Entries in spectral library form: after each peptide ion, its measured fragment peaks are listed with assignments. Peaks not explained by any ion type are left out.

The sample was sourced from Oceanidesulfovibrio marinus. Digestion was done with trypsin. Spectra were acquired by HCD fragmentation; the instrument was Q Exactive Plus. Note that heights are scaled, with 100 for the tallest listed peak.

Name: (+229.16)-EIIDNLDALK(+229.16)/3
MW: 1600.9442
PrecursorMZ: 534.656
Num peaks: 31
157.133 7 internal AL-CO
159.076 4 internal DA-CO
185.129 2 internal AL
187.071 4 internal DA
200.139 3 internal NL-CO
228.134 3 internal NL
229.118 10 internal ID
230.077 12 internal DN
230.170 16 whole tag
300.155 3 internal LDA
331.218 2 a1
343.162 5 internal IDN
359.213 9 b1
376.275 100 y1
444.300 3 a2
458.189 2 internal DNLD
472.296 37 b2
489.359 59 y2
557.382 2 a3
560.396 42 y3
585.380 37 b3
657.412 3 y4-H2O
675.424 43 y4
700.407 40 b4
786.457 3 a5
796.441 3 b5-H2O
814.450 58 b5
927.532 2 b6
1025.530 2 b7-NH3
1042.564 6 b7
1113.596 2 b8
Match probability: 0.99

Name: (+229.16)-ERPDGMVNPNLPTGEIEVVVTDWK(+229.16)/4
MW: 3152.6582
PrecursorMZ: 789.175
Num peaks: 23
102.055 9 E immonium
159.091 25 W immonium
199.107 11 internal PT
201.123 9 internal VT
212.102 9 internal NP
229.118 10 internal EV
230.170 23 whole tag
243.134 11 internal EI
342.201 12 internal IEV
376.275 100 y1
385.170 26 internal PTGE
562.354 66 y2
564.785 19 b8²⁺
627.298 15 internal PTGEIE
670.333 30 b10²⁺
677.381 30 y3
726.876 90 b11²⁺
778.428 51 y4
877.497 27 y5
918.959 51 b15²⁺
975.501 10 b16²⁺
1040.020 35 b17²⁺
1089.555 10 b18²⁺
Match probability: 0.99

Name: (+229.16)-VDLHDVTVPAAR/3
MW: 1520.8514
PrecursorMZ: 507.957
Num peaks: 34
110.071 75 H immonium
112.087 2 R-NH3 immonium
158.092 4 y1-NH3
169.097 3 internal PA
175.119 19 y1
207.626 5 y4²⁺
223.155 3 internal LH-CO
229.129 3 y2-NH3
230.170 10 whole tag
240.134 2 internal PAA
251.150 8 internal LH
253.093 8 internal HD
317.192 2 y3
329.237 3 b1
347.707 24 b4²⁺
366.177 7 internal DLH
397.219 13 y4-NH3
405.220 100 b5²⁺
414.245 46 y4
414.730 3 y8²⁺
444.265 54 b2
454.755 10 b6²⁺
483.261 7 y9²⁺
496.273 24 b7-H2O²⁺
505.277 5 b7²⁺
513.313 13 y5
529.356 4 a3
539.802 3 y10²⁺
557.348 42 b3
614.361 38 y6
694.408 3 b4
713.429 21 y7
809.435 3 b5
828.456 22 y8
Match probability: 0.99

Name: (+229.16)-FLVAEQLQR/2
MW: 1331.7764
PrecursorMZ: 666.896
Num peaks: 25
101.071 8 Q immonium
102.055 5 E immonium
112.087 6 R-NH3 immonium
120.081 4 F immonium
158.092 8 y1-NH3
175.119 100 y1
201.087 4 internal AE
230.170 57 whole tag
242.149 4 internal QL
286.151 11 y2-NH3
349.243 10 a1
377.238 31 b1
399.235 4 y3-NH3
462.327 5 a2
490.322 21 b2
544.320 18 y4
589.390 23 b3
658.385 7 prec-NH3²⁺
660.428 13 b4
744.399 14 y6
789.469 15 b5
843.468 14 y7
917.528 16 b6
956.551 16 y8
1030.615 6 b7
Match probability: 0.99

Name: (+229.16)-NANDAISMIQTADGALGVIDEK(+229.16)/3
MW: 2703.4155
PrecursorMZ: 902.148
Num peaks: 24
104.053 29 M immonium
212.103 24 internal QT-H2O
230.113 10 internal QT
230.170 20 whole tag
242.150 12 internal IQ
376.275 42 y1
416.177 12 internal QTAD
505.318 49 y2
620.345 49 y3
644.320 16 b4
715.357 23 b5
733.429 61 y4
828.444 46 b6
832.498 20 y5
889.519 100 y6
897.463 22 b7-H2O
915.474 24 b7
1002.603 27 y7
1028.504 13 b8-H2O
1046.514 41 b8
1130.660 13 y9
1159.598 39 b9
1245.690 14 y10
1287.655 12 b10
Match probability: 0.99